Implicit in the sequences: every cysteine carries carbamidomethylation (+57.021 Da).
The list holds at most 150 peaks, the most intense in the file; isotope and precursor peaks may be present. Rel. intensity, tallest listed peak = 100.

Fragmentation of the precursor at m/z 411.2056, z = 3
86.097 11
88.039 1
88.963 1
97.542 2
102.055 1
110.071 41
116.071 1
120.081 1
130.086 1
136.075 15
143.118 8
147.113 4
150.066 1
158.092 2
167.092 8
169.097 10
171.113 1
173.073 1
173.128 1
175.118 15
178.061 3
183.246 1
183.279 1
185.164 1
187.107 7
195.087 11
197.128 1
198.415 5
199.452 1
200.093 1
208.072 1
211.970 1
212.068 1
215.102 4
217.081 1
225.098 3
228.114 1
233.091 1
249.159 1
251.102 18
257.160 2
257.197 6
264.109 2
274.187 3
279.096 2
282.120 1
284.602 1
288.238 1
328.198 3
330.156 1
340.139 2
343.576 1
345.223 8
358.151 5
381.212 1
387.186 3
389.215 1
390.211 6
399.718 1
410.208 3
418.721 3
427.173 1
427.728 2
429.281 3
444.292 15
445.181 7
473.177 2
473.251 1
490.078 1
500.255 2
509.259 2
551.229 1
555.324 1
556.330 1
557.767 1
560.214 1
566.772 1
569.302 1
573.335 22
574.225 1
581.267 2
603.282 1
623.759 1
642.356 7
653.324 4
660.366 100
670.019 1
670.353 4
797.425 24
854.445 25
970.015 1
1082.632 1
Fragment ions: 175.118 = y1 | 274.187 = y2 | 345.223 = y3 | 444.292 = y4 | 573.335 = y5 | 660.366 = y6 | 797.425 = y7 | 854.445 = y8 | 427.728 = y8(2+) | 509.259 = y9(2+) | 566.772 = y10(2+) | 215.102 = b2 | 158.092 = y1-17 | 257.160 = y2-17 | 328.198 = y3-17 | 555.324 = y5-18 | 642.356 = y6-18 | 390.211 = y7-18(2+) | 418.721 = y8-18(2+) | 500.255 = y9-18(2+) | 557.767 = y10-18(2+) | 187.107 = a2 | 143.118 = internal VA-28 | 167.092 = internal GH-28 | 171.113 = internal VA | 195.087 = internal GH | 217.081 = internal SE | 225.098 = internal HS | 251.102 = internal DY-28 | 264.109 = internal GHS-18 | 279.096 = internal DY | 282.120 = internal GHS | 358.151 = internal YGH | 387.186 = internal SEVA | 445.181 = internal YGHS | 473.177 = internal DYGH | 88.039 = immonium D | 102.055 = immonium E | 110.071 = immonium H | 136.075 = immonium Y | 556.330 = y5-18+i
Top hit: VDYGHSEVAVR (0.99)
Modifications: none | Calculated monoisotopic mass: 1230.5993 Da | Precursor mass error: -3.5 ppm | Explained intensity: 81%

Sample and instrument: Taxonomy: Schistosoma mansoni. Sample details: material: esophageal fragment of adult worm; time: adult, 45 days after mouse infection. Digestion was done with trypsin. Measured on Q Exactive HF.